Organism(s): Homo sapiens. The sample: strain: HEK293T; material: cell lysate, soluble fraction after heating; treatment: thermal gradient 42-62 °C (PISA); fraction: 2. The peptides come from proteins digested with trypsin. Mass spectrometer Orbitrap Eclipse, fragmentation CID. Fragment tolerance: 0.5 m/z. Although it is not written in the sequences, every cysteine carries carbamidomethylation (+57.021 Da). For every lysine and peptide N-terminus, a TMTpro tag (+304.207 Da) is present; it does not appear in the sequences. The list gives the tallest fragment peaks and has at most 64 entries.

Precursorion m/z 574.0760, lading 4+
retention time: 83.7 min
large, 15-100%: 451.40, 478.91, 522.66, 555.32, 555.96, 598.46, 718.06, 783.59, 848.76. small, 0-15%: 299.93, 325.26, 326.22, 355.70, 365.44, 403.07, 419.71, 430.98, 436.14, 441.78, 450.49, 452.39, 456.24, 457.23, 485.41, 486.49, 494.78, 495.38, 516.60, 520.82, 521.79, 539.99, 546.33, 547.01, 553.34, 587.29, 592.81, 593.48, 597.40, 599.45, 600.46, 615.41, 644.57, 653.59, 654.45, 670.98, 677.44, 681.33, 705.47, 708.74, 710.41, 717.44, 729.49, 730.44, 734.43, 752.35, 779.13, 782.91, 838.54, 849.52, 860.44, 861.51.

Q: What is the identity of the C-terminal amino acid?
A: Lysine, K.

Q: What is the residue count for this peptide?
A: The peptide has 11 residues.

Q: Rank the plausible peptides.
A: NEEKPVQMMFK
Estimated confidence: very strong
Not ruled out: none found

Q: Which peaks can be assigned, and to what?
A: [(451.40, "y1"), (598.46, "y2"), (729.49, "y3"), (860.44, "y4"), (494.78, "y5++"), (592.81, "y7++"), (555.32, "b4++"), (653.59, "b6++"), (717.44, "b7++"), (782.91, "b8++"), (848.76, "b9++"), (452.39, "y1 13C"), (599.45, "y2 13C"), (730.44, "y3 13C"), (861.51, "y4 13C")]

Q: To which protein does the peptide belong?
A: Serpin B6 (SERPINB6, P35237), residues 192 to 202.

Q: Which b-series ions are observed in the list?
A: b4, b6, b7, b8 and b9.

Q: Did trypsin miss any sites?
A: No missed sites.

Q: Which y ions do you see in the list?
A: y1, y2, y3, y4, y5 and y7.